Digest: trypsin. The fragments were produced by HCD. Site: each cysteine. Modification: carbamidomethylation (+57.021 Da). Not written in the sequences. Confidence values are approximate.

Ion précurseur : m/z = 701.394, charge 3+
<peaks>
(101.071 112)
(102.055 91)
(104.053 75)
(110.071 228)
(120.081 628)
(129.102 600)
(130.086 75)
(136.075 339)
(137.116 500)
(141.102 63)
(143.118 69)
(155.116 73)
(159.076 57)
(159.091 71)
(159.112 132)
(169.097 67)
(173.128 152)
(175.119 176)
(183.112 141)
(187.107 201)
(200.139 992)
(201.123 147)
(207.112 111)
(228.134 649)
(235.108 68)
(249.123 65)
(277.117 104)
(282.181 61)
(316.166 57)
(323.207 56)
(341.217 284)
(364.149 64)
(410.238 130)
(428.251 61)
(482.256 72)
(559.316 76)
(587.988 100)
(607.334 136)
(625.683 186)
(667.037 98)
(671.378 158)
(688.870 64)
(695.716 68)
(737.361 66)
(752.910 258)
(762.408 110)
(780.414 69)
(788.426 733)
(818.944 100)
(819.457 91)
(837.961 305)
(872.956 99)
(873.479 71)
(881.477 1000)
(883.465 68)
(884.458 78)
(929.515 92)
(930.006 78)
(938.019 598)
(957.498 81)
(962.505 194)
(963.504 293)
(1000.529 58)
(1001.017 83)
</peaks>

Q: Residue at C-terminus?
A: Residue: arginine (R).

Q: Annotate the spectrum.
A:
m/z 175.119: y1 +R
m/z 607.334: y11 2+
m/z 671.378: y12 2+ +K
m/z 752.910: y13 2+ +Y
m/z 788.426: y14 2+ +A
m/z 837.961: y15 2+ +V
m/z 881.477: y16 2+ +S
m/z 587.988: y16 3+
m/z 938.019: y17 2+ +L
m/z 625.683: y17 3+
m/z 228.134: b2 +NL
m/z 341.217: b3 +L
m/z 428.251: b4 +S
m/z 872.956: y16-NH3 2+
m/z 929.515: y17-NH3 2+
m/z 323.207: b3-H2O
m/z 410.238: b4-H2O
m/z 200.139: a2
m/z 695.716: parent-NH3 3+
m/z 159.112: int(SV-CO)
m/z 169.097: int(SV-H2O)
m/z 173.128: int(LS-CO)
m/z 183.112: int(LS-H2O)
m/z 187.107: int(SV)
m/z 201.123: int(LS)
m/z 207.112: int(AY-CO)
m/z 235.108: int(AY)
m/z 101.071: imm. Q
m/z 136.075: imm. Y
m/z 159.091: imm. W

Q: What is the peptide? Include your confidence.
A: NLLSVAYKNVVGGQRAAWR (0.99)